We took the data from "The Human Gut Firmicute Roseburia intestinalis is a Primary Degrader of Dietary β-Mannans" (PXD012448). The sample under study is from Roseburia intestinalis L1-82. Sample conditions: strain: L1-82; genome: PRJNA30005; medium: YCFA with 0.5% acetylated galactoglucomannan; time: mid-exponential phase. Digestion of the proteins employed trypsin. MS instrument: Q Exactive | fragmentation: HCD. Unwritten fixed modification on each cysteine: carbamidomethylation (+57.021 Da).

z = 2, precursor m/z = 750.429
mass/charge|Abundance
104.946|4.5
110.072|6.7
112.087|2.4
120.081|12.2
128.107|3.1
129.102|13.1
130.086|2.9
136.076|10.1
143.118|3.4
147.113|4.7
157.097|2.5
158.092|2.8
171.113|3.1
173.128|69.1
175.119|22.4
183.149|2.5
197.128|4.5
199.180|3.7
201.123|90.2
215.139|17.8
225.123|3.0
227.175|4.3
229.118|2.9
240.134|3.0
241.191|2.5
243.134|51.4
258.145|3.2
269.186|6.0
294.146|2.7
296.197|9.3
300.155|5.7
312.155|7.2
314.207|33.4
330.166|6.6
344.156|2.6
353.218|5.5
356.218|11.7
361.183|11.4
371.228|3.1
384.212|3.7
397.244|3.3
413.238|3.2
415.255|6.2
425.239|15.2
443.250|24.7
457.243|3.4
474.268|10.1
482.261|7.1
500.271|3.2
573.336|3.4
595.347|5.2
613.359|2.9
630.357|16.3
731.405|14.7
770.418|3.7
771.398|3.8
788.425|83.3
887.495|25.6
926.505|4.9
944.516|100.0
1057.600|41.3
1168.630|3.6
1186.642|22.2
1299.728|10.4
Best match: SILELGVGTGVLGER
How sure: firm
Elemental formula: C65H114N18O22; Share of listed intensity explained: 88%; Bond coverage: 12 of 14; Neutral mass: 1498.843 Da
Assignments: {"112.09": "R-NH3 immonium", "129.10": "int. GV-CO", "143.12": "int. LG-CO", "157.10": "int. GV", "158.09": "y1-NH3", "171.11": "int. LG", "173.13": "a2", "175.12": "y1", "199.18": "int. IL-CO", "201.12": "b2", "215.14": "int. LE-CO", "225.12": "int. LE-H2O", "227.18": "int. IL", "240.13": "int. VGT-H2O", "243.13": "int. LE", "258.15": "int. VGT", "296.20": "b3-H2O", "300.16": "int. ELG", "314.21": "b3", "344.16": "y3-NH3", "356.22": "int. ILE", "361.18": "y3", "371.23": "int. TGVL", "413.24": "int. LELG", "415.26": "a4", "425.24": "b4-H2O", "443.25": "b4", "457.24": "y4-NH3", "474.27": "y4", "573.34": "y5", "595.35": "b6-H2O", "613.36": "b6", "630.36": "y6", "731.41": "y7", "770.42": "y8-H2O", "771.40": "y8-NH3", "788.43": "y8", "887.50": "y9", "926.51": "y10-H2O", "944.52": "y10", "1057.60": "y11", "1168.63": "y12-H2O", "1186.64": "y12", "1299.73": "y13"}